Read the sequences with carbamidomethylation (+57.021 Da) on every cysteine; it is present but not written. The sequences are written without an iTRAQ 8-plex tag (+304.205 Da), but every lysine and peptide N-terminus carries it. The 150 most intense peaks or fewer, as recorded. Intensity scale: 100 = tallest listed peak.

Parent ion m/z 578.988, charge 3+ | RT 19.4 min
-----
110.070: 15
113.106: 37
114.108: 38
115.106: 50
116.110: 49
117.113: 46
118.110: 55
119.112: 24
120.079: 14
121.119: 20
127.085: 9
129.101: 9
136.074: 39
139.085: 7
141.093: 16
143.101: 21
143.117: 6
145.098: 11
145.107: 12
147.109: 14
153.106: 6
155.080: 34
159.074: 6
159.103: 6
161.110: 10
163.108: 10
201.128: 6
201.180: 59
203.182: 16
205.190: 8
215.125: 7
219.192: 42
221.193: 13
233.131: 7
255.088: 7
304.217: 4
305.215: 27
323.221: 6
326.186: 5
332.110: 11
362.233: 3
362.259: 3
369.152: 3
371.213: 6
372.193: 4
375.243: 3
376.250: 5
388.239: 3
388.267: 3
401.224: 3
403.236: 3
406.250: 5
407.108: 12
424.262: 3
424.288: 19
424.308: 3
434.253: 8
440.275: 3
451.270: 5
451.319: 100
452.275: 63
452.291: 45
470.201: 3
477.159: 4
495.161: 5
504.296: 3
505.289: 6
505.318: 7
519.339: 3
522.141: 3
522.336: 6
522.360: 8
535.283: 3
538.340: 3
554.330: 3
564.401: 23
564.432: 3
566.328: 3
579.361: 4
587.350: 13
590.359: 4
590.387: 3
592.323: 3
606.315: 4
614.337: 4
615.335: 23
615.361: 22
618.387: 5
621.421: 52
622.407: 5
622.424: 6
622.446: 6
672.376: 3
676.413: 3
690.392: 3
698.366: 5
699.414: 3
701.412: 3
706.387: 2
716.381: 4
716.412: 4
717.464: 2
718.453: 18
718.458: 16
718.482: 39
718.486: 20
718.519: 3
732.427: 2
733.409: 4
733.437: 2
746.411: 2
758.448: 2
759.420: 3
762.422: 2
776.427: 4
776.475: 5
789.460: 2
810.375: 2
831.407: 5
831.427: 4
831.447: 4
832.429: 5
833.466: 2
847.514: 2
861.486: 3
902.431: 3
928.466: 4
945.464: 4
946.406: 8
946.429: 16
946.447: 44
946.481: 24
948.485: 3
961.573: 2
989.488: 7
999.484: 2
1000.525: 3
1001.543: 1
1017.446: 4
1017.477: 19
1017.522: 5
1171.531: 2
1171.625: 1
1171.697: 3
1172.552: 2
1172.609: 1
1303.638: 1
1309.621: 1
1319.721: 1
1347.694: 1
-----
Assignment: FYTDDAPGLK
Estimated confidence: 99%
Next best: none in contention
Mods: only the fixed ones; Intensity explained: 48%; Bonds covered: 9 of 9; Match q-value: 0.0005; Order taken from the database: none
Matched peaks:
451.319	y1
452.275	b1
118.110	tag reporter
621.421	y3
115.106	tag reporter
116.110	tag reporter
117.113	tag reporter
946.447	b5
718.482	y4
136.074	Y immonium
114.108	tag reporter
113.106	tag reporter
119.112	tag reporter
564.401	y2
615.335	b2
121.119	tag reporter
424.288	a1
1017.477	b6
587.350	a2
332.110	int. TDD
989.488	a6
622.424	y3 M+1
832.429	b4 M+1
698.366	b3-18
831.427	b4
716.381	b3
1171.531	b8
999.484	b6-18
1001.543	y7-18

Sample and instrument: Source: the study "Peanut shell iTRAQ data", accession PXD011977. The sample was prepared from Arachis hypogaea. Sample details: run type: fraction series; material: shell; extract: high-pH reversed-phase peptide fraction; itraq channels: mixed treatment conditions. The protease used was trypsin. These spectra were measured on TripleTOF 5600.